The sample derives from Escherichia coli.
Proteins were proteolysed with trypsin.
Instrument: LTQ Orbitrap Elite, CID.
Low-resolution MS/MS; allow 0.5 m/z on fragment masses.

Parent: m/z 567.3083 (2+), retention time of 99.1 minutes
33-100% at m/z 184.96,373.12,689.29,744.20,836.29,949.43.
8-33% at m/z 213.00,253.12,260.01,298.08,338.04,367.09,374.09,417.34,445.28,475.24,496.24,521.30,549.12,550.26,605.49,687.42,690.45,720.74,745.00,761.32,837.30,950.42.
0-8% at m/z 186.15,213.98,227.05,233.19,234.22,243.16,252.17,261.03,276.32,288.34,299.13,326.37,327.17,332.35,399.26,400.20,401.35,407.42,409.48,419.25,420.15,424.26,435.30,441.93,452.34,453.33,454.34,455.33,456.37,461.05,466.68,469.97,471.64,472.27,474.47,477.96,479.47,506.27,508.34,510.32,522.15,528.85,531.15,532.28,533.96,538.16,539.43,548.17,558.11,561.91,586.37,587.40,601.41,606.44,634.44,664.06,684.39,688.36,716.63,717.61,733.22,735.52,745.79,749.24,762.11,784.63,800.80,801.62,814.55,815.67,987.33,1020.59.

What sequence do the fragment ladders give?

The precursor sits at m/z 567.3083 with charge 2+, so the neutral mass is 1132.602 Da.

For the y series, read from the C-terminus and start from water plus a proton (19.018):
y? 373.12: +354.10 = a stretch of undetermined residues
y? 472.27: +99.15 = V
y? 689.29: +217.02 = possibly C(+57.02) + G
y? 836.29: +147.00 = F
y? 949.43: +113.14 = L/I
MH+ minus the last y ion: 184.18 = possibly A + L/I, or P + S

b series | from N-terminus | start H+ (1.007):
b2 184.96: +183.95 = possibly A + L/I, or P + S
b3 298.08: +113.12 = L/I
b4 445.28: +147.20 = F
b5 548.17: +102.89 = C
b7 761.32: +213.15 = possibly G + R, or N + V
b9 987.33: +226.01 = possibly E + P, or L/I + L/I
Gap from the last b ion to MH+ - H2O: 128.27 = K/Q

Given the precursor mass, the b ion at 548.17 and the y ion at 472.27 break bonds that are 114.18 apart: N

Sequence with mass gaps: [183.95]LFCNV[226.01](K/Q). Each L may be isoleucine.

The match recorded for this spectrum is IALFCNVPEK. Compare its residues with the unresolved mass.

183.95 = IA (calculated 184.121)
226.01 = PE (calculated 226.095)
Its calculated mass is 1132.595 Da, and the precursor gives 1132.602.

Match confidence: firm
Matched peaks:
* 744.20 = b7-NH3
* 373.12 = y3
* 836.29 = y7
* 184.96 = b2
* 949.43 = y8
* 689.29 = y6
* 298.08 = b3
* 837.30 = y7 isotope
* 950.42 = y8 isotope
* 761.32 = b7
* 475.24 = y8(2+)
* 690.45 = y6 isotope
* 374.09 = y3 isotope
* 445.28 = b4
* 548.17 = b5
* 472.27 = y4
* 987.33 = b9